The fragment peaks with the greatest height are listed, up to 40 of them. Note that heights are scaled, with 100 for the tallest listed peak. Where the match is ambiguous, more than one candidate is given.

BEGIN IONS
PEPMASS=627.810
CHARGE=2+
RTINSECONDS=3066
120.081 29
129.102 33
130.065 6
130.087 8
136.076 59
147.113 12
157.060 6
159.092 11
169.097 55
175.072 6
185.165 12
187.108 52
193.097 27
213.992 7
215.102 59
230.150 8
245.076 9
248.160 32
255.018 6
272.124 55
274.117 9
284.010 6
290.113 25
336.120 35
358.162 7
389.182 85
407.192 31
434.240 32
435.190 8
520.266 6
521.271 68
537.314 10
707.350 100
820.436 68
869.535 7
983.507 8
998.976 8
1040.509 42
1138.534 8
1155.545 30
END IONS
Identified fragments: y1 +K 147.113 | y2 +T 248.160 | y3 +W 434.240 | y4 +S 521.271 | y5 +W 707.350 | y6 +I 820.436 | y9 +DGY 1155.545 | b2 +VD 215.102 | b3 +G 272.124 | b4 +Y 435.190 | y1-H2O 129.102 | y1-NH3 130.087 | y2-H2O 230.150 | a2 187.108 | a4 407.192 | internal-WS 274.117 | internal-DGY 336.120 | Y immonium 136.076 | W immonium 159.092
Candidate peptides:
1. VDGYIWSWTK | 99%
Modifications: none; Molecular formula: C61H83N13O16; Theoretical neutral mass: 1253.6081 Da; Share of listed intensity explained: 65%; Cleavages seen: 9 of 9; Protein match: Mast cell carboxypeptidase A (CPA3, P15088); Protein's organism: Homo sapiens; Order taken from the database: none

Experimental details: Species: Homo sapiens. Ions fragmented via HCD.